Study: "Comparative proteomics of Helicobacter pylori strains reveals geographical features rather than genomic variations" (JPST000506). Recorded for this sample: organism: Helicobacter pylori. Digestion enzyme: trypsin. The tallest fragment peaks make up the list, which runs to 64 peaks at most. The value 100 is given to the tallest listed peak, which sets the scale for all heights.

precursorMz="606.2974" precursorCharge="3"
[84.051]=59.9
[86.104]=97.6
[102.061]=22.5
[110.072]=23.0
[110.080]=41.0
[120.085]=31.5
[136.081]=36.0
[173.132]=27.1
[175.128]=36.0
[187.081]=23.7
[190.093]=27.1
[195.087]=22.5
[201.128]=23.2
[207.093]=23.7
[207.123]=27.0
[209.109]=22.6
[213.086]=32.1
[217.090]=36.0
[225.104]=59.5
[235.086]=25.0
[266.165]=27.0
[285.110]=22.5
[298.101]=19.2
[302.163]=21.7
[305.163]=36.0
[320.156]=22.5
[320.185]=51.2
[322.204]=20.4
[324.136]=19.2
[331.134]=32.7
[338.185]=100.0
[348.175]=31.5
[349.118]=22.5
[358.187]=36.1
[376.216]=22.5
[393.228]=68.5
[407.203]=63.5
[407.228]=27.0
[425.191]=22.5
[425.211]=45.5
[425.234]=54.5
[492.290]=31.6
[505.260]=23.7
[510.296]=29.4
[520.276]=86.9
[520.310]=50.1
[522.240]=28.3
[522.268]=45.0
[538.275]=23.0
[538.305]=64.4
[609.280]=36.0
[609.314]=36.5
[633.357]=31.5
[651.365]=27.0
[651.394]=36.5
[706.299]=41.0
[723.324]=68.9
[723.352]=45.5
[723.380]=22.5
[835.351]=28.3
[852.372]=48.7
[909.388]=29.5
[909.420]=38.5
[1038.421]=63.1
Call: SLHSIIQEGENSEAFR
How sure: 99%
Molecular formula: C77H121N23O28
Monoisotopic mass: 1815.8751 Da
Error: -2.6 ppm
Intensity explained: 51%
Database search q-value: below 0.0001
Annotation:
[84.051]=59.9 "unassigned"
[86.104]=97.6 "unassigned"
[102.061]=22.5 "unassigned"
[110.072]=23.0 "H immonium"
[110.080]=41.0 "unassigned"
[120.085]=31.5 "F immonium"
[136.081]=36.0 "unassigned"
[173.132]=27.1 "a_2"
[175.128]=36.0 "y_1"
[187.081]=23.7 "unassigned"
[190.093]=27.1 "unassigned"
[195.087]=22.5 "unassigned"
[201.128]=23.2 "b_2"
[207.093]=23.7 "internal-HS-H2O"
[207.123]=27.0 "unassigned"
[209.109]=22.6 "unassigned"
[213.086]=32.1 "unassigned"
[217.090]=36.0 "unassigned"
[225.104]=59.5 "internal-HS"
[235.086]=25.0 "unassigned"
[266.165]=27.0 "unassigned"
[285.110]=22.5 "unassigned"
[298.101]=19.2 "unassigned"
[302.163]=21.7 "unassigned"
[305.163]=36.0 "y_5²⁺"
[320.156]=22.5 "unassigned"
[320.185]=51.2 "b_3-H2O"
[322.204]=20.4 "unassigned"
[324.136]=19.2 "unassigned"
[331.134]=32.7 "internal-ENS"
[338.185]=100.0 "b_3"
[348.175]=31.5 "unassigned"
[349.118]=22.5 "unassigned"
[358.187]=36.1 "unassigned"
[376.216]=22.5 "y_3-NH3"
[393.228]=68.5 "y_3"
[407.203]=63.5 "b_4-H2O"
[407.228]=27.0 "unassigned"
[425.191]=22.5 "unassigned"
[425.211]=45.5 "b_4"
[425.234]=54.5 "unassigned"
[492.290]=31.6 "unassigned"
[505.260]=23.7 "y_4-NH3"
[510.296]=29.4 "unassigned"
[520.276]=86.9 "b_5-H2O"
[520.310]=50.1 "unassigned"
[522.240]=28.3 "unassigned"
[522.268]=45.0 "y_4"
[538.275]=23.0 "unassigned"
[538.305]=64.4 "b_5"
[609.280]=36.0 "unassigned"
[609.314]=36.5 "y_5"
[633.357]=31.5 "b_6-H2O"
[651.365]=27.0 "unassigned"
[651.394]=36.5 "b_6"
[706.299]=41.0 "y_6-NH3"
[723.324]=68.9 "unassigned"
[723.352]=45.5 "y_6"
[723.380]=22.5 "unassigned"
[835.351]=28.3 "y_7-NH3"
[852.372]=48.7 "y_7"
[909.388]=29.5 "unassigned"
[909.420]=38.5 "y_8"
[1038.421]=63.1 "y_9"